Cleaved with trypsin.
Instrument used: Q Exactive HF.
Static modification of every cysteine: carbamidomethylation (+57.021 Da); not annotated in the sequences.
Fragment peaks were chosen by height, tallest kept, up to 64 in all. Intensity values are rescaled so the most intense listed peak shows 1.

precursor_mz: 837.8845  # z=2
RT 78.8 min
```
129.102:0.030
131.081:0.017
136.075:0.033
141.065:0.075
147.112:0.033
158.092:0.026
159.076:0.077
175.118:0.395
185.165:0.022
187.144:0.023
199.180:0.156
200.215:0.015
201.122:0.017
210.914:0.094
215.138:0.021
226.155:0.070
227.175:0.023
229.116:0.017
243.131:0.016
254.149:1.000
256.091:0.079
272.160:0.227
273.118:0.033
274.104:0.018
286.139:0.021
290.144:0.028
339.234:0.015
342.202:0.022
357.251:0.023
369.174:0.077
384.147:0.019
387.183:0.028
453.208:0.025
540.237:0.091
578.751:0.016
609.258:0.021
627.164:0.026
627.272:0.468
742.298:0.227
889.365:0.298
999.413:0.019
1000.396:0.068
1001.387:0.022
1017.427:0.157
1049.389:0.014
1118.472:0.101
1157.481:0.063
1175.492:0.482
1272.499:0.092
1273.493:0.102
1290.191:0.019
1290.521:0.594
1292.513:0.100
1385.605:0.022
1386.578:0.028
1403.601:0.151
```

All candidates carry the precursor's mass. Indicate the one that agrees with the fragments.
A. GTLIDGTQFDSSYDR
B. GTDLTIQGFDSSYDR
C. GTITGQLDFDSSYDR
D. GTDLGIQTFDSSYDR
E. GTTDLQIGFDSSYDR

Answer: A, GTLIDGTQFDSSYDR.

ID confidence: confident
Ion assignments:
254.149,b3-H2O
1290.521,y11
1175.492,y10
627.272,y5
175.118,y1
889.365,y7
272.160,b3
742.298,y6
1017.427,y8
199.180,internal-LI-CO
1403.601,y12
1273.493,y11-NH3
1118.472,y9
1272.499,y11-H2O
540.237,y4
256.091,internal-DGT-H2O
159.076,b2
141.065,b2-H2O
1000.396,y8-NH3
1157.481,y10-H2O
136.075,imm Y
273.118,y2-NH3
290.144,y2
1386.578,y12-NH3
387.183,internal-IDGT
158.092,y1-NH3
453.208,y3
187.144,internal-TL-CO
227.175,internal-LI
342.202,internal-LID
609.258,y5-H2O
286.139,internal-IDG
215.138,internal-TL
999.413,y8-H2O
274.104,internal-DGT
229.116,internal-ID
131.081,a2
201.122,internal-ID-CO